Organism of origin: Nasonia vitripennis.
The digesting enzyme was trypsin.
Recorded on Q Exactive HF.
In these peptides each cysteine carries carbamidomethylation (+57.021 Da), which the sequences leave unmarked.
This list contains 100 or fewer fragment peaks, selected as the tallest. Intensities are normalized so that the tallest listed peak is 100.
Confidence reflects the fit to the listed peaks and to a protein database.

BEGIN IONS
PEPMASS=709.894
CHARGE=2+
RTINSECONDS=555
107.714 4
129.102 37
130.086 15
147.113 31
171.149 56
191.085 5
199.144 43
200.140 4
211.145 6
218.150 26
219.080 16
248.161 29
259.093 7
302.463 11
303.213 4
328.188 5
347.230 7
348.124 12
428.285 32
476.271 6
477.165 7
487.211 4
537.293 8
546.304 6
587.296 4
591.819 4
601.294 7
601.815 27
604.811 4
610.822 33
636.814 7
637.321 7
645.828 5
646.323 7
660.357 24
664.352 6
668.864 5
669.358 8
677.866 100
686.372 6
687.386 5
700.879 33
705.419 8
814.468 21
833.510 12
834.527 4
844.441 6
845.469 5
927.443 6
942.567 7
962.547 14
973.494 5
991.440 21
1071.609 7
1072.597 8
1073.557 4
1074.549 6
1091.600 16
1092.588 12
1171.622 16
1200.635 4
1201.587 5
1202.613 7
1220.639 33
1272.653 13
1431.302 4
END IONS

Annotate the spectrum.
y1 (147.11); y2 (248.16); y3 (347.23); y4 (476.27); y6 (705.42); y7 (833.51); y8 (962.55); y9 (1091.60); y9²⁺ (546.30); y10 (1220.64); y10²⁺ (610.82); y11²⁺ (660.36); b2 (199.14); b3 (328.19); b10 (1171.62); y1-H2O (129.10); y1-NH3 (130.09); y9-H2O²⁺ (537.29); y10-H2O²⁺ (601.82); a2 (171.15); precursor-H2O²⁺ (700.88); EE internal (259.09)

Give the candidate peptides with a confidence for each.
1) VVEEEKTKEVTK	0.99
Probable second peptide in the scan: M[+15.9949]AEEKKEEPLAK, 2+, precursor 709.86. Ions: y2 (218.15); b2 (219.08); b3 (348.12); y4 (428.29); b4 (477.17); y6 (686.37); y7 (814.47); y8 (942.57); b8 (991.44); y9 (1071.61)